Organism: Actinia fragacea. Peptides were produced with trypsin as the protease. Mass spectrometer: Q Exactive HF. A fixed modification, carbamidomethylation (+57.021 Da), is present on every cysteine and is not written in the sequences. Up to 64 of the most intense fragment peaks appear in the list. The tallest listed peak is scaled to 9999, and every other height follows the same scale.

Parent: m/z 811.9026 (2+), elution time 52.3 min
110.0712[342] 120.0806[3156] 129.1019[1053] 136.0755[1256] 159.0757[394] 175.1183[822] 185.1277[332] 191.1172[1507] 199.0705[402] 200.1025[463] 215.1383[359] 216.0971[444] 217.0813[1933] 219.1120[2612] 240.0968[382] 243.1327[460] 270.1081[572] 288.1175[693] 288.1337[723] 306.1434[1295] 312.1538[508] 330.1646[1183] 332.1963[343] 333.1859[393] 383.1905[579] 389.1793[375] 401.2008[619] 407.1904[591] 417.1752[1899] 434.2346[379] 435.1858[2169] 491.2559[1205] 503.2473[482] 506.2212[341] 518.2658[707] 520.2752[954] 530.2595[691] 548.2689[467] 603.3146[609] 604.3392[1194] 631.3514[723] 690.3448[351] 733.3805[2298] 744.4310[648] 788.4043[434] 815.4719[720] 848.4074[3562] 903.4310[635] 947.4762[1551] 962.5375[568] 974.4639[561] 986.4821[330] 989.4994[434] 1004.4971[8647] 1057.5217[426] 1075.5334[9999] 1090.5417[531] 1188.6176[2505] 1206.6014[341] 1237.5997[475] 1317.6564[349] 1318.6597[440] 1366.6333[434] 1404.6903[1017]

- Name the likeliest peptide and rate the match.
  FASEIAGVDELGTTGR
How sure: 99%
Not ruled out: none in contention

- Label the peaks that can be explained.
  1075.5334  y11+
1004.4971  y10+
848.4074  y8+
120.0806  imm F
219.1120  b2+
1188.6176  y12+
733.3805  y7+
435.1858  b4+
217.0813  int. SE
417.1752  b4-H2O+
947.4762  y9+
191.1172  a2+
306.1434  b3+
491.2559  y5+
604.3392  y6+
330.1646  int. SEI
1404.6903  y14+
520.2752  a5+
175.1183  y1+
288.1337  b3-H2O+
288.1175  int. ASE
530.2595  b5-H2O+
401.2008  int. ASEI
407.1904  a4+
270.1081  int. ASE-H2O
312.1538  int. SEI-H2O
548.2689  b5+
243.1327  int. EI
1318.6597  y13+ 13C
1057.5217  y11-H2O+
199.0705  int. SE-H2O
159.0757  int. AS
333.1859  y3+
434.2346  y4+
215.1383  int. EI-CO
1317.6564  y13+
185.1277  int. IA
986.4821  y10-H2O+
Probably mixed in: EQCDEFALLSQQR (2+, m/z 812.37): y4+ 518.2658, y5+ 631.3514, y6+ 744.4310, y7+ 815.4719, y8+ 962.5375, y10+ 1206.6014, y11+ 1366.6333